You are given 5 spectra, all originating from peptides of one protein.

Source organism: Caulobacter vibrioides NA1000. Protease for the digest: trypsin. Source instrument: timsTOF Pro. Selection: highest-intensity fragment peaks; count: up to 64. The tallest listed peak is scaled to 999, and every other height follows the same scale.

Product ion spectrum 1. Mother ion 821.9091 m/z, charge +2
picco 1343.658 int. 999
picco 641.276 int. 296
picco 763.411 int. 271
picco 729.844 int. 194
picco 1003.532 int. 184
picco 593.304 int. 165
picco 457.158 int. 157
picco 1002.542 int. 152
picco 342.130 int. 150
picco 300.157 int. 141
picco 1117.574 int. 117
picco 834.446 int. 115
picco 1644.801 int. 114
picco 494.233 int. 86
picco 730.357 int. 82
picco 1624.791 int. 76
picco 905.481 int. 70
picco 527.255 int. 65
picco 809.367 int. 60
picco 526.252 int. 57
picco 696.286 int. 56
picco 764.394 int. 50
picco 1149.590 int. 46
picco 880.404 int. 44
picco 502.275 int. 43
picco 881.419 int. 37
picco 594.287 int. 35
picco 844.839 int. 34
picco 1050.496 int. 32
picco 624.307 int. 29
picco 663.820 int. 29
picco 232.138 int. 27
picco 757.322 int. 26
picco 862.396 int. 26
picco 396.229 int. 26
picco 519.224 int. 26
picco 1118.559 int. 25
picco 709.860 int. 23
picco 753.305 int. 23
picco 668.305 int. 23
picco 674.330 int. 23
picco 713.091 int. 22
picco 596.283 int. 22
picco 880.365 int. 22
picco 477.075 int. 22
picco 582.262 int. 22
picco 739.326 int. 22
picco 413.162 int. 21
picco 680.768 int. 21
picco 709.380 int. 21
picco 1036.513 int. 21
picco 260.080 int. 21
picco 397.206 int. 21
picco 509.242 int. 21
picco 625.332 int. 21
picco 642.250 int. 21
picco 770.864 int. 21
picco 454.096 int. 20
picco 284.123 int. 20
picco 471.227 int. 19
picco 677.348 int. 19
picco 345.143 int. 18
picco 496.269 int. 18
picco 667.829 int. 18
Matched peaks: 1343.658 [y13], 641.276 [b6], 763.411 [y7], 729.844 [y14^2], 593.304 [y5], 457.158 [int. DPED], 1002.542 [y10], 342.130 [int. DPE], 300.157 [b3], 1117.574 [y11], 834.446 [y8], 494.233 [y4], 905.481 [y9], 809.367 [b8], 526.252 [b5], 1149.590 [b12], 880.404 [b9], 1050.496 [b11], 663.820 [y13-NH3^2], 232.138 [y2], 862.396 [b9-H2O], 397.206 [b4], 284.123 [int. ADP]
Candidate: LADPEDPAAGLVFDGR - high

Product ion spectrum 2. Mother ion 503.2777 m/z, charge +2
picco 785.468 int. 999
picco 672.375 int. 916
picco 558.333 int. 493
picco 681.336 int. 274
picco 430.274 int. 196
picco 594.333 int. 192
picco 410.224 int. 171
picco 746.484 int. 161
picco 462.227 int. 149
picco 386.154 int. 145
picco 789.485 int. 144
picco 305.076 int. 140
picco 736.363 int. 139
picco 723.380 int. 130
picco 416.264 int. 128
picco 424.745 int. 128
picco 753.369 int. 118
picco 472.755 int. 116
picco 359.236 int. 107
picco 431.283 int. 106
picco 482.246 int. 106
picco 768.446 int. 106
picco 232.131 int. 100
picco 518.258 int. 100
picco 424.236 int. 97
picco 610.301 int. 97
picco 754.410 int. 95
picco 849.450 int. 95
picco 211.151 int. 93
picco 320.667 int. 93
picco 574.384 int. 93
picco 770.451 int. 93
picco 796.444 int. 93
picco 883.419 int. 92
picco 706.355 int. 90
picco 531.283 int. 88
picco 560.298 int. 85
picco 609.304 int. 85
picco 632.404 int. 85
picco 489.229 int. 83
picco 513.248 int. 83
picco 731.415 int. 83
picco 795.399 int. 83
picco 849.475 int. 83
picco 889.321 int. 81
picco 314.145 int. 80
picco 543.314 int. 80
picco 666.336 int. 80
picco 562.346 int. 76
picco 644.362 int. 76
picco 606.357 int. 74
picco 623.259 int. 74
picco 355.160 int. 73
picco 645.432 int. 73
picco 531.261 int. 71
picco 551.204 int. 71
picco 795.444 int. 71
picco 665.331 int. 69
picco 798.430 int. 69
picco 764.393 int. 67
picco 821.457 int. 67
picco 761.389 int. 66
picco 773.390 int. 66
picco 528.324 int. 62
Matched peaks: 672.375 [y6], 558.333 [y5], 430.274 [y4], 359.236 [y3], 314.145 [int. NQA]
Candidate: GYINQALAR - high

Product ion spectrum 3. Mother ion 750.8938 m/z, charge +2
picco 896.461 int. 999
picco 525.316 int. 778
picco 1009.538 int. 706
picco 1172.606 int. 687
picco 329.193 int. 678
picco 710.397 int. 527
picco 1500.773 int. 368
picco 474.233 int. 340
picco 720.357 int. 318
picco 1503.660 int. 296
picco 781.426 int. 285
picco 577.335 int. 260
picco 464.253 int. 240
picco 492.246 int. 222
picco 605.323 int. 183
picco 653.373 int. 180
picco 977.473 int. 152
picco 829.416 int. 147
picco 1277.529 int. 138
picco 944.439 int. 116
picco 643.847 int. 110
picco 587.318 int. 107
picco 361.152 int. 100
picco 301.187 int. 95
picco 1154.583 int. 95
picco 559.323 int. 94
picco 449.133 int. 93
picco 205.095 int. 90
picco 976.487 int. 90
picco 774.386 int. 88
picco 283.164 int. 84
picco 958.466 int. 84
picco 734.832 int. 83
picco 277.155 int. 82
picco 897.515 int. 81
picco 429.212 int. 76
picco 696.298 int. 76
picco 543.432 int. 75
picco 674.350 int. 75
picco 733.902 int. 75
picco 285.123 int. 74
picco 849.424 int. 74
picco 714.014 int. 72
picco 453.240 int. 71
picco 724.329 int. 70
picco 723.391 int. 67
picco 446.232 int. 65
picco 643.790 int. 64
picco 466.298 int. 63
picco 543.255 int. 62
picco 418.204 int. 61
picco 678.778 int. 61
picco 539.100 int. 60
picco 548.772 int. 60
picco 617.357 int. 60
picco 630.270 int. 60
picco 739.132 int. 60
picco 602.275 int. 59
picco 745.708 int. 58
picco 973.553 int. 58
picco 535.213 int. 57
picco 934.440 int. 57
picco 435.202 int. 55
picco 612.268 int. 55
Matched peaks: 896.461 [y9], 525.316 [y5], 1009.538 [y10], 1172.606 [b12], 329.193 [y3], 710.397 [y7], 1500.773 [parent], 474.233 [b5-H2O], 720.357 [b7], 781.426 [y8], 577.335 [a6], 464.253 [a5], 492.246 [b5], 605.323 [b6], 653.373 [y6], 587.318 [b6-H2O], 1154.583 [b12-H2O], 976.487 [b10], 958.466 [b10-H2O], 277.155 [int. LY]
Candidate: GGTLYIDAGQPVPGR - high

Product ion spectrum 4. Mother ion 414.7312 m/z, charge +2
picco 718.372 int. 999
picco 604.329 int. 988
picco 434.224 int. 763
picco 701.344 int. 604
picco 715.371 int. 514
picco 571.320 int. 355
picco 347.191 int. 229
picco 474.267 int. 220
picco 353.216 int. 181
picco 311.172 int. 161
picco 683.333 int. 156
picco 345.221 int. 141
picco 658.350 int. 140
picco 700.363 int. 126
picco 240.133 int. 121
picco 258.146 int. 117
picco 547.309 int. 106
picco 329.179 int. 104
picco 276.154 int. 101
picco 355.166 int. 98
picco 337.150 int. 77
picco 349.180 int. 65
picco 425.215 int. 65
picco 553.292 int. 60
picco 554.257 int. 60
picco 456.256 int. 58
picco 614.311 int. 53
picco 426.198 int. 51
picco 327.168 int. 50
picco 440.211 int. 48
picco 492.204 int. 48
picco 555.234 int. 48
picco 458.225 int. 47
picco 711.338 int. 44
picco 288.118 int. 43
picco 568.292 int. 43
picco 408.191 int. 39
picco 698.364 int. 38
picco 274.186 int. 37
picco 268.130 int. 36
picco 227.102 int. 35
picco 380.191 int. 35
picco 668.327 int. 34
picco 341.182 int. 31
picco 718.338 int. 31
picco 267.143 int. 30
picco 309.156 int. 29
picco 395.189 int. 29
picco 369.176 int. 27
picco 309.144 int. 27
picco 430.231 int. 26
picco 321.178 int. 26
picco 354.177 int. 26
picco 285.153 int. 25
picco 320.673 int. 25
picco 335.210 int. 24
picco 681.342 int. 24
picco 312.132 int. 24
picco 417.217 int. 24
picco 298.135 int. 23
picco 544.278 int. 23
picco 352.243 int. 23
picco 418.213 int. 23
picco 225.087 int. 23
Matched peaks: 715.371 [y7], 571.320 [y5], 474.267 [y4], 345.221 [y3], 658.350 [y6], 240.133 [b3-H2O], 258.146 [b3], 349.180 [y7-H2O^2], 456.256 [y4-H2O], 274.186 [y2], 320.673 [y6-H2O^2]
Candidate: LGSPEAVR - high

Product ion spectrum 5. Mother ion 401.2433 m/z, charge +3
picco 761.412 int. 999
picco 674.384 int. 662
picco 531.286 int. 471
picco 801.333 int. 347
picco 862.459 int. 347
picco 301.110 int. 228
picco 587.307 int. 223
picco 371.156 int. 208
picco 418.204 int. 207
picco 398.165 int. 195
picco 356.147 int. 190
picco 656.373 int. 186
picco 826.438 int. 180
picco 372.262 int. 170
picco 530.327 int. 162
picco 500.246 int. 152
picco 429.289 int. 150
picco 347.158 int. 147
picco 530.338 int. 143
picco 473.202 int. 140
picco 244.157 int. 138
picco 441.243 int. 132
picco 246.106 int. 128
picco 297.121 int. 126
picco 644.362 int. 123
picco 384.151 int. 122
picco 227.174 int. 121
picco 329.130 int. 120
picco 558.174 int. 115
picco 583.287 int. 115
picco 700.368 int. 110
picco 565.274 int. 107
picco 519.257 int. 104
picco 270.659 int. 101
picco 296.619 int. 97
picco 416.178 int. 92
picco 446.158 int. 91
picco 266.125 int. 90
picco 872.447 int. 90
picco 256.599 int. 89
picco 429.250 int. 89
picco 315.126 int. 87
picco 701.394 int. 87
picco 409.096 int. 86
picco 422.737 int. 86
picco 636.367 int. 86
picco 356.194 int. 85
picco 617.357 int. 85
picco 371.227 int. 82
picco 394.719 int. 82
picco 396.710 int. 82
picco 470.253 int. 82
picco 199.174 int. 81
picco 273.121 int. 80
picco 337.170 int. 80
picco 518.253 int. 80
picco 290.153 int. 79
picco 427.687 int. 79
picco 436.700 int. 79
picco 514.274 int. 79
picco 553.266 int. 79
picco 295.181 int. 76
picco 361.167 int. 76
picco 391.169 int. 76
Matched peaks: 761.412 [y8], 674.384 [y7], 862.459 [y9], 656.373 [y7-H2O], 372.262 [y3], 530.327 [y5], 429.289 [y4], 246.106 [int. TSG], 227.174 [b2], 422.737 [y9-H2O^2], 617.357 [y6]
Candidate: LLLTSGSTGKPK - high

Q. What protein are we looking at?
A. Feruloyl-CoA synthetase (CCNA_00395, A0A0H3C4G9).

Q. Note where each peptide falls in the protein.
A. LLLTSGSTGKPK (209-220), GGTLYIDAGQPVPGR (271-285), LADPEDPAAGLVFDGR (445-460), LGSPEAVR (517-524), GYINQALAR (566-574).

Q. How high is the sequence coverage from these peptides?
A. Covered residues: 60/596 (10%).